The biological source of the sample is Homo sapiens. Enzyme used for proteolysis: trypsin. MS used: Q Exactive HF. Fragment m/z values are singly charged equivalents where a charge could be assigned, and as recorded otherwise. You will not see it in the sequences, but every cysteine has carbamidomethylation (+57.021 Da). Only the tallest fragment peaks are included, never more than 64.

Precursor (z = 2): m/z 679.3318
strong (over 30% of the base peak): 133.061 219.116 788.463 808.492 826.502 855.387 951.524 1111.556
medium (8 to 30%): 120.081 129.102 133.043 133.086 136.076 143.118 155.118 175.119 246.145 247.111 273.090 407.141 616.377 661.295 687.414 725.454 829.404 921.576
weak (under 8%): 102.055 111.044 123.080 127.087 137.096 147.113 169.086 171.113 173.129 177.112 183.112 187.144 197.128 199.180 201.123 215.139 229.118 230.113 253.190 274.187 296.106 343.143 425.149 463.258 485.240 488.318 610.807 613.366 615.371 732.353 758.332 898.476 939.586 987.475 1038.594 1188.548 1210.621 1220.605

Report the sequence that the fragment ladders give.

With a charge of 2+, the precursor at m/z 679.3318 amounts to 1356.649 Da as a neutral molecule.

Beginning at water plus a proton (19.018), read the y ions from the C-terminus:
y1 175.119: +156.101 = R
y2 274.187: +99.068 = V
y4 488.318: +214.131 = possibly L/I + T (order not shown)
y5 616.377: +128.059 = Q
y6 687.414: +71.037 = A
y7 788.463: +101.049 = T
y8 951.524: +163.061 = Y
y9 1111.556: +160.032 = C(+57.02)
y10 1210.621: +99.065 = V
Subtract the last y ion from the whole peptide (MH+): 147.04 = M(+15.99)

From a start of one proton (1.007), the b ions read from the N-terminal end:
b2 247.111: +246.104 = possibly M(+15.99) + V (order not shown)
b3 407.141: +160.030 = C(+57.02)

Putting the steps together: M(ox)VCYTAQ[gap 214.131]VR. This is not a full sequence.

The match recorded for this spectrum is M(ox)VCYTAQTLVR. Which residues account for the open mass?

TL accounts for the 214.131 gap (calc. 214.132).
The whole peptide comes to 1356.653 Da, against 1356.649 measured.

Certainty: 0.99
Ion assignments: 133.043 (immonium C(cam)); 136.076 (immonium Y); 175.119 (y1); 183.112 (b2-CH4SO); 187.144 (int TL-CO); 197.128 (int TL-H2O); 215.139 (int TL); 219.116 (a2); 230.113 (int QT); 247.111 (b2); 274.187 (y2); 343.143 (b3-CH4SO); 407.141 (b3); 425.149 (int CYT); 488.318 (y4); 616.377 (y5); 687.414 (y6); 788.463 (y7); 951.524 (y8); 1111.556 (y9); 1210.621 (y10)